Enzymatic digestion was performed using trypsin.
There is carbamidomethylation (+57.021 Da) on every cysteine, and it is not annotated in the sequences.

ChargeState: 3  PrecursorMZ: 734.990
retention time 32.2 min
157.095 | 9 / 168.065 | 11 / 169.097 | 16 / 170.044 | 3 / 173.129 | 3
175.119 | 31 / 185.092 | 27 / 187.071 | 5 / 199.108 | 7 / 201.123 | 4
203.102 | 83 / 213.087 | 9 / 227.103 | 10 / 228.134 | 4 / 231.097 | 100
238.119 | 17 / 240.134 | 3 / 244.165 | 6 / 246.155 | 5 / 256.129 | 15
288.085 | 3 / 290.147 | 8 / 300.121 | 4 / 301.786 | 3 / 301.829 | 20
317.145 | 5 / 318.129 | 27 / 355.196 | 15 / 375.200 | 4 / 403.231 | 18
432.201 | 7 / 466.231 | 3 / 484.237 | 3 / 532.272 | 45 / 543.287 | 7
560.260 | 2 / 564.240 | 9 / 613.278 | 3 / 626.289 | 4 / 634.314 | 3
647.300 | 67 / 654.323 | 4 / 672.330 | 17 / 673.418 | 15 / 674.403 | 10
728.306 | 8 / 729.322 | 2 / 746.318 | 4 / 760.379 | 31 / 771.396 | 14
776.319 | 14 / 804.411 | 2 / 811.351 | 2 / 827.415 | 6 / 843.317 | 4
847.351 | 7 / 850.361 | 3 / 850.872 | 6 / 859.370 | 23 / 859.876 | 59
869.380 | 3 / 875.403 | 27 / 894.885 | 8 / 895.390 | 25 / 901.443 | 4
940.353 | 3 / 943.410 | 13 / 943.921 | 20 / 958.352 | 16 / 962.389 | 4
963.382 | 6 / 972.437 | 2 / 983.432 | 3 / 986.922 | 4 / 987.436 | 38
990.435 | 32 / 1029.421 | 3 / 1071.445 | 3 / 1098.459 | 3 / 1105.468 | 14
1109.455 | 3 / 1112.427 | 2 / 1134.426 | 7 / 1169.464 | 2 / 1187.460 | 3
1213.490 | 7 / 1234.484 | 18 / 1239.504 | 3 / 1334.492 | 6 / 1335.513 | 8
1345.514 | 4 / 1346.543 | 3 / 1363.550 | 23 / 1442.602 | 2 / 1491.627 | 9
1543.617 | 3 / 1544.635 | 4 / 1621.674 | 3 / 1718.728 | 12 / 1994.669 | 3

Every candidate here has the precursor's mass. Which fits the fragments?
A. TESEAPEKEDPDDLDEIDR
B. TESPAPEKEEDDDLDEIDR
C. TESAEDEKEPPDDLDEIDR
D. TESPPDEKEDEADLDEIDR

B
b and y ions with a match: 12 for A, 19 for B, 12 for C and 12 for D.

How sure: high
Ions assigned: 157.095 SP-CO internal, 169.097 PA internal, 175.119 y(1), 185.092 SP internal, 199.108 PE-CO internal, 203.102 a(2), 213.087 b(2)-H2O, 227.103 PE internal, 231.097 b(2), 238.119 SPA-H2O internal, 256.129 SPA internal, 290.147 y(2), 300.121 b(3)-H2O, 318.129 b(3), 355.196 PEK internal, 403.231 y(3), 484.237 PEKE internal, 532.272 y(4), 613.278 PEKEE internal, 647.300 y(5), 728.306 PEKEED internal, 729.322 precursor-NH3³⁺, 746.318 y(12)²⁺, 760.379 y(6), 850.361 y(14)-H2O²⁺, 850.872 y(14)-NH3²⁺, 859.370 y(14)²⁺, 875.403 y(7), 894.885 y(15)²⁺, 943.410 y(16)²⁺, 972.437 y(8)-H2O, 986.922 y(17)²⁺, 990.435 y(8), 1105.468 y(9), 1234.484 y(10), 1345.514 y(11)-H2O, 1346.543 y(11)-NH3, 1363.550 y(11), 1491.627 y(12)